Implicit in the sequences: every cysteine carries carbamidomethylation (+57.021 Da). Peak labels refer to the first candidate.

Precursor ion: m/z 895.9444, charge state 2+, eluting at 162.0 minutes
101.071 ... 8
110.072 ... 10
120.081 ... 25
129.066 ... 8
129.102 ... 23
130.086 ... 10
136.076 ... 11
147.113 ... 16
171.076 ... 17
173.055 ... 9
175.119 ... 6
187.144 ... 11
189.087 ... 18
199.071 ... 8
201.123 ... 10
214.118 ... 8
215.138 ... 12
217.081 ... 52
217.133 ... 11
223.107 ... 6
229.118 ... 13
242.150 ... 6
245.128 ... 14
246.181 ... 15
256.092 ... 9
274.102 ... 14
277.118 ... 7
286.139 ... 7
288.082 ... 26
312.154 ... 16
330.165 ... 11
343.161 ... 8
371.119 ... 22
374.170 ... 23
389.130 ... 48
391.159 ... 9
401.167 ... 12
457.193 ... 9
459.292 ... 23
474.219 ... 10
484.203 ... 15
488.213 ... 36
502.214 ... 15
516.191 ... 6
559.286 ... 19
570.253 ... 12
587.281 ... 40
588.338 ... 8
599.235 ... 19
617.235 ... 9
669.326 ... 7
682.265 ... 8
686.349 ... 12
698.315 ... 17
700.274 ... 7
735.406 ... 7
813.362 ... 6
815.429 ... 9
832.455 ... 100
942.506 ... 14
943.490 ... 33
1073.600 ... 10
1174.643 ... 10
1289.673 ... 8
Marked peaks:
832.46  y7
217.08  b2
389.13  b4
587.28  PFENV internal
488.21  PFEN internal
943.49  y8-NH3
288.08  DGD internal
120.08  imm. F
459.29  y4
129.10  y1-H2O
374.17  PFE internal
371.12  b4-H2O
599.24  b6-H2O
189.09  a2
312.15  LDT-H2O internal
147.11  y1
502.21  b5
246.18  y2
484.20  b5-H2O
942.51  y8-H2O
274.10  b3
245.13  PF internal
229.12  DL internal
686.35  PFENVV internal
401.17  DGDL internal
215.14  TL internal
330.17  LDT internal
217.13  PF-CO internal
187.14  TL-CO internal
474.22  a5
130.09  y1-NH3
1174.64  y10
201.12  DL-CO internal
1073.60  y9
256.09  b3-H2O
815.43  y7-NH3
173.06  DG internal
391.16  FEN internal
617.24  b6
1289.67  y11
101.07  imm. Q
214.12  NV internal
343.16  ENV internal
199.07  b2-H2O
588.34  y5
286.14  GDL internal
277.12  FE internal
700.27  b7-H2O
735.41  y6
813.36  b8-H2O
242.15  LQ internal
Candidate: TDGDLDTLQPFENVVK (confident, 99%)
Formula: C78H123N19O29
Monoisotopic mass: 1789.8734 Da
Bond coverage: 12 of 15
Protein's organism: Homo sapiens
Precursor neutral mass: 1789.874 Da
Stretches of unproven order: T1-D2, L8-Q9, N13-V14

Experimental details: The sample material stems from Homo sapiens. Cytoplasmic protein fraction of PBMCs, tryptic digest, shotgun LC-MS/MS on a Q Exactive. Experimental condition: material: peripheral blood mononuclear cells; treatment: inflammatory stimulation plus dexamethasone; extract: cytoplasmic proteins. The technique used to fragment the peptides was HCD.